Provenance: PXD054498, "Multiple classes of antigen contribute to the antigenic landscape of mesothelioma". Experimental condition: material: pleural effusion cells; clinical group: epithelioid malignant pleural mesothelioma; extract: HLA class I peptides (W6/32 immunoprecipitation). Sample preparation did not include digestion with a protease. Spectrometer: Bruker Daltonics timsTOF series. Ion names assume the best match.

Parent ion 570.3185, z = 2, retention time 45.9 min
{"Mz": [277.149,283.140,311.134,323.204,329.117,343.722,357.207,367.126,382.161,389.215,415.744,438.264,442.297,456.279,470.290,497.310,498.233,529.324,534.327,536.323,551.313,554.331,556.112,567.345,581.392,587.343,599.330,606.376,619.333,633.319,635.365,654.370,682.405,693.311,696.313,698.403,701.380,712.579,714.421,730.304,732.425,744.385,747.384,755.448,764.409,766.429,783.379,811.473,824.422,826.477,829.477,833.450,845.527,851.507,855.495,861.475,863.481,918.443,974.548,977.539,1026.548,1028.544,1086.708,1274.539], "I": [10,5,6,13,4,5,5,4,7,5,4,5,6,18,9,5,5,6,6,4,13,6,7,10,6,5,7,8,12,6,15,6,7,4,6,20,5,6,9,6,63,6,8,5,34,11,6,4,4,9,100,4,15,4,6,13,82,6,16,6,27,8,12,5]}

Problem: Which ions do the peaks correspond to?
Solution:
m/z 635.365: y_5+
m/z 764.409: y_6+
m/z 863.481: y_7+
m/z 1026.548: y_8+
m/z 277.149: b_2+
m/z 732.425: b_6+
m/z 845.527: b_7+
m/z 974.548: b_8+
m/z 747.384: y_6-NH3+
m/z 714.421: b_6-H2O+
m/z 357.207: int(VEK)
m/z 456.279: int(VEKV)
m/z 470.290: int(EKVL)

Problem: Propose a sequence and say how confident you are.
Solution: LYVEKVLEF (0.99)

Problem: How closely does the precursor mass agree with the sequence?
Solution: Computed m/z 570.3210, giving -4.4 ppm error.

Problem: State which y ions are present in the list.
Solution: y5, y6, y7 and y8.

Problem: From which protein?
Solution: Periodic tryptophan protein 2 homolog (PWP2, Q15269), residues 797 to 805.

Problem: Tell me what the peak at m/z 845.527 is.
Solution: m/z 845.527 is assigned as b_7+, that is, the first 7 residues (LYVEKVL), charge 1+.